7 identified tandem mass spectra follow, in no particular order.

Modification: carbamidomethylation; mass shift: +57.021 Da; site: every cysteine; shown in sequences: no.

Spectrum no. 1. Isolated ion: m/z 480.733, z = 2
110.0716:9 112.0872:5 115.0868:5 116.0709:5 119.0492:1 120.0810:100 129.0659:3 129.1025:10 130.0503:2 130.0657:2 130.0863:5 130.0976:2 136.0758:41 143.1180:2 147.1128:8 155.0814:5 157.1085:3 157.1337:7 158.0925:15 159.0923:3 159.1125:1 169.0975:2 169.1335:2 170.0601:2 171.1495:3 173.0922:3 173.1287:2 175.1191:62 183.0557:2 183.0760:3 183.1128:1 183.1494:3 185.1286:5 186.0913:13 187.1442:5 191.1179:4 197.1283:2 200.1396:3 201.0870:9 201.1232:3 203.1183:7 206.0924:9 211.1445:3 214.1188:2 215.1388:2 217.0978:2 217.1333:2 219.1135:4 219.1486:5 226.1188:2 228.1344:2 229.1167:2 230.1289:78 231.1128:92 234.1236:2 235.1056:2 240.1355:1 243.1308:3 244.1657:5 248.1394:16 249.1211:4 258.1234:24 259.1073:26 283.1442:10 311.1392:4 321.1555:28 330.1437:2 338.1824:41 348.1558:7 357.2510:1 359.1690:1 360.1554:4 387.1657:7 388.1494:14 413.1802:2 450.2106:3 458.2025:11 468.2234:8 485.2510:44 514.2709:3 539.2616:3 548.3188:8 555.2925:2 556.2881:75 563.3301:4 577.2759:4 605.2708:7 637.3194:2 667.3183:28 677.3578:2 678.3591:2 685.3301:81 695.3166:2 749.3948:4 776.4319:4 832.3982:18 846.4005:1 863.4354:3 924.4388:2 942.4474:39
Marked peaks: 175.12 y1, 338.18 y2, 485.25 y3, 556.29 y4, 685.33 y5, 832.40 y6, 157.11 y1-18, 158.09 y1-17, 321.16 y2-17, 468.22 y3-17, 539.26 y4-17, 667.32 y5-18, 258.12 b2-18, 259.11 b2-17, 387.17 b3-18, 388.15 b3-17, 458.20 b4-18, 605.27 b5-18, 248.14 a2, 173.09 int EA-28, 183.08 int EA-18, 191.12 int AF-28, 201.09 int EA, 219.11 int AF, 283.14 int FY-28, 311.14 int FY, 330.14 int FEA-18, 348.16 int FEA, 112.09 immonium R-17, 120.08 immonium F, 136.08 immonium Y
Match: QFEAFYR (99%)
Measured neutral mass: 959.451 Da

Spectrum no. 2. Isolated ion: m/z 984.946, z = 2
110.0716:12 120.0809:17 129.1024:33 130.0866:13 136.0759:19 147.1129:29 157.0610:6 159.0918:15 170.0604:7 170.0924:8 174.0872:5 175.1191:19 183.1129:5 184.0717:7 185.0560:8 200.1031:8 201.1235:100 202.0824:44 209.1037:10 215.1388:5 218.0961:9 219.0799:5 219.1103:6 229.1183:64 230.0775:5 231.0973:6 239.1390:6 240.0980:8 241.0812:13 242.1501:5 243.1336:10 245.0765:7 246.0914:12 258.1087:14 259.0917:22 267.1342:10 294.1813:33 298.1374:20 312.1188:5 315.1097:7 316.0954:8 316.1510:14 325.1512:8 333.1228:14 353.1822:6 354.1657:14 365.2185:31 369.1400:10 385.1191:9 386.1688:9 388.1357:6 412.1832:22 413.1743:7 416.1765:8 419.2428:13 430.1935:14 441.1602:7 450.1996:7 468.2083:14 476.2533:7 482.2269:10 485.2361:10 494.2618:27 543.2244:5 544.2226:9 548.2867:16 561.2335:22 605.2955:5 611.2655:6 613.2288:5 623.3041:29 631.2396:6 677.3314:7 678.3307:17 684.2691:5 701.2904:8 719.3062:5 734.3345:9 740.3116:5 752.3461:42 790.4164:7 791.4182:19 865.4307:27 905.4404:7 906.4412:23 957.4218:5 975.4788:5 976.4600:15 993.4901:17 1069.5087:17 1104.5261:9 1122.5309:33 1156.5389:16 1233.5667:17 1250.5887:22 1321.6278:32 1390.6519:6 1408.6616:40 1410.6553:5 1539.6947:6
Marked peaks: 147.11 y1, 294.18 y2, 365.22 y3, 494.26 y4, 623.30 y5, 752.35 y6, 865.43 y7, 993.49 y8, 1122.53 y9, 1250.59 y10, 1321.63 y11, 1408.66 y12, 1539.69 y13, 229.12 b2, 316.15 b3, 430.19 b4, 561.23 b5, 719.31 b7, 129.10 y1-18, 130.09 y1-17, 476.25 y4-18, 605.30 y5-18, 734.33 y6-18, 975.48 y8-18, 976.46 y8-17, 1104.53 y9-18, 1233.57 y10-17, 1390.65 y12-18, 298.14 b3-18, 412.18 b4-18, 543.22 b5-18, 631.24 b6-17, 701.29 b7-18, 201.12 a2, 174.09 int SN-28, 184.07 int SN-18, 200.10 int AQ, 202.08 int SN, 215.14 int IE-28, 218.10 int NM-28, 219.08 int MS, 231.10 int EE-28, 240.10 int QE-18, 241.08 int EE-18, 242.15 int QI, 243.13 int IE, 246.09 int NM, 258.11 int QE, 259.09 int EE, 315.11 int SNM-18, 333.12 int SNM, 386.17 int QEQ, 388.14 int EEE, 416.18 int SAQE, 120.08 immonium F
Match: DLSNMSAQEQIEEEAFK (99%)
Protein match: Serine/threonine-protein kinase RIO1 (LOC118272686, A0A2H1WG08) | Species: Spodoptera frugiperda | Measured neutral mass: 1967.877 Da

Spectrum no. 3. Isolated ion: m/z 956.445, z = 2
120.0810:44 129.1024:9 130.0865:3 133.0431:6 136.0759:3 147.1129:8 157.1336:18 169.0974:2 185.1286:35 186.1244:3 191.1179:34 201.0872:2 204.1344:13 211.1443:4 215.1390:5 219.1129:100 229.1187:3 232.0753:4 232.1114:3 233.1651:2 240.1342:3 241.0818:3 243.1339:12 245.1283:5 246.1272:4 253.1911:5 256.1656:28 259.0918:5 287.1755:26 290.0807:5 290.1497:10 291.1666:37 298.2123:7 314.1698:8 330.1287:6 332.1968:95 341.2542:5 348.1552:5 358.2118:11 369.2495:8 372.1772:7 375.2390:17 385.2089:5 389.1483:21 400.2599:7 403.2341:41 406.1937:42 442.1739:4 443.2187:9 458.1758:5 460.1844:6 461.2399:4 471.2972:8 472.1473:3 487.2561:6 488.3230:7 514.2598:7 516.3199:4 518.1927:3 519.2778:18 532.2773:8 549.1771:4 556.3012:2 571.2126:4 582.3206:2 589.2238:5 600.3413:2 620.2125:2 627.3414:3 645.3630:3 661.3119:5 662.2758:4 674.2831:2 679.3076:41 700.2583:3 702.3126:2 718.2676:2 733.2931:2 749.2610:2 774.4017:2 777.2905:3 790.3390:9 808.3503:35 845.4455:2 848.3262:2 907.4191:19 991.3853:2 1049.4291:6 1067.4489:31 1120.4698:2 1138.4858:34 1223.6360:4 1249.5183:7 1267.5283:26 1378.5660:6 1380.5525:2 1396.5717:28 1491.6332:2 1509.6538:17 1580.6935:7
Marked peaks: 147.11 y1, 204.13 y2, 291.17 y3, 406.19 y4, 519.28 y5, 679.31 y6, 808.35 y7, 907.42 y8, 1067.45 y9, 1138.49 y10, 1267.53 y11, 1396.57 y12, 1509.65 y13, 1580.69 y14, 219.11 b2, 332.20 b3, 403.23 b4, 516.32 b5, 645.36 b6, 774.40 b7, 845.45 b8, 129.10 y1-18, 130.09 y1-17, 186.12 y2-18, 662.28 y6-17, 790.34 y7-18, 1120.47 y10-18, 1249.52 y11-18, 1378.57 y12-18, 1491.63 y13-18, 191.12 a2, 375.24 a4, 488.32 a5, 157.13 int AL-28, 185.13 int AL, 201.09 int EA, 215.14 int LE-28, 229.12 int VE, 232.08 int AC, 241.08 int EE-18, 243.13 int LE, 256.17 int ALA, 259.09 int EE, 290.08 int EC, 298.21 int LAL, 314.17 int ALE, 330.13 int EEA, 369.25 int ALAL, 372.18 int LEE, 389.15 int CVE, 460.18 int EACV, 518.19 int ECID, 549.18 int CVEC, 120.08 immonium F, 133.04 immonium C(cam)
Match: FALALEEACVECIDSGK (99%)
Protein match: Isocitrate dehydrogenase [NADP] (LOC118262464, A0A2H1WMR5) | Species: Spodoptera frugiperda | Measured neutral mass: 1910.875 Da

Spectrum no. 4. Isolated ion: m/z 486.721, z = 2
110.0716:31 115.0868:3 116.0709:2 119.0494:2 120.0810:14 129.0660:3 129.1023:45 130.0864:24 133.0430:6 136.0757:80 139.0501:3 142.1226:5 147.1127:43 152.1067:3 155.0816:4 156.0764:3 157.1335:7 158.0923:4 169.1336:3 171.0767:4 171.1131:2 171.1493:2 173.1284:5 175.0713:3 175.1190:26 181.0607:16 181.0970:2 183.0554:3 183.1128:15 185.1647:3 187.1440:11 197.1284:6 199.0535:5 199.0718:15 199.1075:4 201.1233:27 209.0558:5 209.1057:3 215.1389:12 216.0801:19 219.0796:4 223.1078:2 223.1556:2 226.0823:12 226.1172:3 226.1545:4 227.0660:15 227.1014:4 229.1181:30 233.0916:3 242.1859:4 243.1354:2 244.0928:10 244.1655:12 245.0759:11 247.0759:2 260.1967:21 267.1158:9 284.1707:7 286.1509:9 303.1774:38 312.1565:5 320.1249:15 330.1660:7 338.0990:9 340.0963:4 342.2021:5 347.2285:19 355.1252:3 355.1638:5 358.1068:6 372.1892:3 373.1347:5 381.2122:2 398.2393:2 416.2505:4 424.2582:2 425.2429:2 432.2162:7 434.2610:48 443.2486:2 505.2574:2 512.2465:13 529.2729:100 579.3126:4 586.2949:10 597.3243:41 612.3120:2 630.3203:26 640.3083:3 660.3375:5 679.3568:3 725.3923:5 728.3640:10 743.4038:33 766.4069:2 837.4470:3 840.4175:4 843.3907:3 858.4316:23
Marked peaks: 147.11 y1, 260.20 y2, 347.23 y3, 434.26 y4, 597.32 y5, 728.36 y6, 843.39 y7, 245.08 b2, 129.10 y1-18, 130.09 y1-17, 242.19 y2-18, 416.25 y4-18, 579.31 y5-18, 227.07 b2-18, 358.11 b3-18, 136.08 immonium Y
Match: EDMYSSLK (99%)
Protein match: Replication protein A 32 kDa subunit (LOC118269374, A0A2H1WZS3) | Species: Spodoptera frugiperda | Measured neutral mass: 971.427 Da

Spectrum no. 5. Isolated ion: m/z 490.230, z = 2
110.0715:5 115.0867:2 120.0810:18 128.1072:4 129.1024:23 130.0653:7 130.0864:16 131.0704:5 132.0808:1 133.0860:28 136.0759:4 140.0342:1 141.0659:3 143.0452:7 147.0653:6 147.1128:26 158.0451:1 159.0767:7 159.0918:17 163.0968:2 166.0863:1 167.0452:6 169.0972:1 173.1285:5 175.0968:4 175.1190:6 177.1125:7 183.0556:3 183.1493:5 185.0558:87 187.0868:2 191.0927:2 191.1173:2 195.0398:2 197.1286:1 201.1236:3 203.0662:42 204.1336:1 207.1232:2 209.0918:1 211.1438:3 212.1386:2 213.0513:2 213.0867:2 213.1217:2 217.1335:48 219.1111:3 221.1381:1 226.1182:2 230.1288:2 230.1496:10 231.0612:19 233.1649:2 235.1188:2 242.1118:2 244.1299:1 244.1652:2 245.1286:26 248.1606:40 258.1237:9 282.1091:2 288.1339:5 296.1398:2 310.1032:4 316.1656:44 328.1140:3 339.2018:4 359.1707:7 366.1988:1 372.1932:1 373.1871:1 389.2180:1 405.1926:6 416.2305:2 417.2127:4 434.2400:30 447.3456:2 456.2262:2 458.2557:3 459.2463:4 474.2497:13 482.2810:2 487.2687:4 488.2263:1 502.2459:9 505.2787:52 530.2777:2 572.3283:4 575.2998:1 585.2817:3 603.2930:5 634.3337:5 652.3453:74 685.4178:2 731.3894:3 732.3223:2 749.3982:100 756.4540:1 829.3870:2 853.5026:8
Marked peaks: 147.11 y1, 248.16 y2, 434.24 y3, 505.28 y4, 652.35 y5, 749.40 y6, 231.06 b2, 328.11 b3, 129.10 y1-18, 130.09 y1-17, 230.15 y2-18, 416.23 y3-18, 417.21 y3-17, 487.27 y4-18, 634.33 y5-18, 731.39 y6-18, 366.20 y6-18^2, 213.05 b2-18, 310.10 b3-18, 203.07 a2, 191.12 int FA-28, 213.09 int DP, 217.13 int PF-28, 219.11 int FA, 230.13 int AW-28, 245.13 int PF, 258.12 int AW, 288.13 int WT, 316.17 int PFA, 359.17 int AWT, 405.19 int FAW, 502.25 int PFAW, 603.29 int PFAWT, 120.08 immonium F, 159.09 immonium W
Match: DDPFAWTK (99%)
Measured neutral mass: 978.445 Da

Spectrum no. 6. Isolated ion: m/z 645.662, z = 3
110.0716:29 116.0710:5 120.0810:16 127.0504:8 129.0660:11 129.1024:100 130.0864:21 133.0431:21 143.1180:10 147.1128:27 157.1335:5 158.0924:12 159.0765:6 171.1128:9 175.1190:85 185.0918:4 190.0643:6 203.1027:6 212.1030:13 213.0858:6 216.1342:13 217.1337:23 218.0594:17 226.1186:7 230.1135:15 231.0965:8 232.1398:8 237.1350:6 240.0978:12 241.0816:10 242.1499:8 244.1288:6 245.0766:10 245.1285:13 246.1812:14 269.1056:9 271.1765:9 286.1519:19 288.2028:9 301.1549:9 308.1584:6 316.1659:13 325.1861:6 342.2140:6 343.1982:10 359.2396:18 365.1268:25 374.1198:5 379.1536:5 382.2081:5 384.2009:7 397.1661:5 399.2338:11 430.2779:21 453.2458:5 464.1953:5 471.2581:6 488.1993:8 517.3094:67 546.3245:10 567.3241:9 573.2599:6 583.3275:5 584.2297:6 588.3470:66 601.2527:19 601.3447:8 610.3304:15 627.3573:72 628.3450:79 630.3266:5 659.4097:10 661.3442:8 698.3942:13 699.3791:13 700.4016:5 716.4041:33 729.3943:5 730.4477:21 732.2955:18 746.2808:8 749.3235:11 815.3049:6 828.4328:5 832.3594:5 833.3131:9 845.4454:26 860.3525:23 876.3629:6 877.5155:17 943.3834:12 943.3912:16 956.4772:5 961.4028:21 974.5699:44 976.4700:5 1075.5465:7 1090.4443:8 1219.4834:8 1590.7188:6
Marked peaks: 147.11 y1, 246.18 y2, 546.32 y5, 659.41 y6, 730.45 y7, 877.52 y8, 974.57 y9, 244.13 b2, 488.20 b4, 746.28 b6, 833.31 b7, 961.40 b8, 1590.72 b14, 129.10 y1-18, 130.09 y1-17, 226.12 b2-18, 365.13 b6-17^2, 815.30 b7-18, 943.39 b8-18, 216.13 a2, 120.08 immonium F
Match: KDEDEESKPFALSNVVK (99%)
Measured neutral mass: 1933.964 Da

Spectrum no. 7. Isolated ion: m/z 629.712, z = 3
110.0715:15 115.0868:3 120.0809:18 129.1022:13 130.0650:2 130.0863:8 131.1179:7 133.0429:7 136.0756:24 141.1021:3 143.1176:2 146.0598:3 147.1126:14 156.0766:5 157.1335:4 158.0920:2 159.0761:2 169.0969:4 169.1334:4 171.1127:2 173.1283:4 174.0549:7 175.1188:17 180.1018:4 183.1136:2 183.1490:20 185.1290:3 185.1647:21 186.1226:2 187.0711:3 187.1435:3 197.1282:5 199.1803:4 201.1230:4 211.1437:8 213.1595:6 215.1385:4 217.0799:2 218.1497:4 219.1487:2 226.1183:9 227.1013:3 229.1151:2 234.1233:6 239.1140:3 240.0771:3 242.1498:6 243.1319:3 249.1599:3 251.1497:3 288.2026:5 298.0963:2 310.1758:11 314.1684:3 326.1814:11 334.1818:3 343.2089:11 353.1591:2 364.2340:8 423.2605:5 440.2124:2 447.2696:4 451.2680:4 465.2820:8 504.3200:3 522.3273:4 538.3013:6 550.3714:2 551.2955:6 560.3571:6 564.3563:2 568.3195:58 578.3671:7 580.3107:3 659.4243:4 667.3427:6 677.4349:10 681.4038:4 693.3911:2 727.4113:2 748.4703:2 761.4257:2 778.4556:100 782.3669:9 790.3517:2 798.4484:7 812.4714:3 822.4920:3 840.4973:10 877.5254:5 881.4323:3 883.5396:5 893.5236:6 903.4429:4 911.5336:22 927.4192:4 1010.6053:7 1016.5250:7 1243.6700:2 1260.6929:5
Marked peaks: 175.12 y1, 343.21 y3, 568.32 y5, 681.40 y6, 778.46 y7, 877.53 y8, 364.23 b3, 465.28 b4, 578.37 b5, 677.43 b6, 840.50 b7, 911.53 b8, 1010.61 b9, 158.09 y1-17, 326.18 y3-17, 551.30 y5-17, 761.43 y7-17, 447.27 b4-18, 560.36 b5-18, 659.42 b6-18, 822.49 b7-18, 893.52 b8-18, 199.18 a2, 550.37 a5, 883.54 a8, 141.10 int PA-28, 143.12 int AV-28, 169.10 int PA, 169.13 int VP-28, 171.11 int AV, 183.15 int PL-28, 185.16 int IV-28, 187.14 int TI-28, 197.13 int VP, 211.14 int PL, 213.16 int IV, 215.14 int TI, 226.12 int PQ, 239.11 int HT, 251.15 int LH, 451.27 int HTIV, 110.07 immonium H, 136.08 immonium Y
Match: ILHTIVYAVVPLPQPAR (99%)
Measured neutral mass: 1886.114 Da

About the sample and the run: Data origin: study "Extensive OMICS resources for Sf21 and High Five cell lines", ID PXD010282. Organisms in this study: Spodoptera frugiperda and Trichoplusia ni. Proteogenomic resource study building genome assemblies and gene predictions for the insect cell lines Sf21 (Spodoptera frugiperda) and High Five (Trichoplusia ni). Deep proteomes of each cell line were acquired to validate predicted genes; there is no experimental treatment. Cleaved with trypsin. Multiply charged fragments may be listed at their singly charged m/z, since the data were charge-deconvoluted.